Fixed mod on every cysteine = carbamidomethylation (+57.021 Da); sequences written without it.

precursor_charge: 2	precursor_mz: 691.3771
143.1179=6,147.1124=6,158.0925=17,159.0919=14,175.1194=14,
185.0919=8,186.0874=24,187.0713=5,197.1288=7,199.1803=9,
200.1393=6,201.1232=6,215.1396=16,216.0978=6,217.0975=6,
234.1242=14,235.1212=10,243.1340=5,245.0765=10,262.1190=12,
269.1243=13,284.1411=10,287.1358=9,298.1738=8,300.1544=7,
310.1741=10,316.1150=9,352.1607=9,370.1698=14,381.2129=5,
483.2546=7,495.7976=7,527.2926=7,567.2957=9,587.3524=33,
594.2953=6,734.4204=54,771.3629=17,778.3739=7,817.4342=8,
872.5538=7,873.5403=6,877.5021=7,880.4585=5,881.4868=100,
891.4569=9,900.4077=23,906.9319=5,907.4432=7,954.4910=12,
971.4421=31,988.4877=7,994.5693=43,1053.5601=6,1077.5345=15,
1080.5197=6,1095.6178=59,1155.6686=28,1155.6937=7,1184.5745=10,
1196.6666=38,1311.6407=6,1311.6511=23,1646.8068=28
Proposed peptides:
- NATTLFFGELLR [0.99]
Modified residues: none | Precursor mass error: -0.4 ppm | Intensity explained: 52% | Cleavages seen: 7 of 11 | From protein: 4Fe-4S ferredoxin-type domain-containing protein (NEMVEDRAFT_v1g111058, A7SAJ7) | Position in protein: 27-38 | Neutral mass: 1380.740 Da | Residues whose order the peaks leave open: N1-A2, G8-L11
Marked peaks:
* 881.4868 = y7+
* 1095.6178 = y9+
* 734.4204 = y6+
* 994.5693 = y8+
* 1196.6666 = y10+
* 587.3524 = y5+
* 186.0874 = b2+
* 158.0925 = a2+
* 215.1396 = internal TL
* 1077.5345 = b10-NH3+
* 370.1698 = b4-H2O+
* 175.1194 = y1+
* 269.1243 = b3-H2O+
* 287.1358 = b3+
* 197.1288 = internal TL-H2O
* 300.1544 = internal GEL
* 483.2546 = b5-H2O+
* 778.3739 = b7-NH3+
* 187.0713 = internal GE
* 243.1340 = internal EL

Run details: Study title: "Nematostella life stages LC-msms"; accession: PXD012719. Organism(s): Nematostella vectensis. For digestion, trypsin was used. Instrument of acquisition: Q Exactive. Charge deconvolution was applied to those fragments whose charge was readable.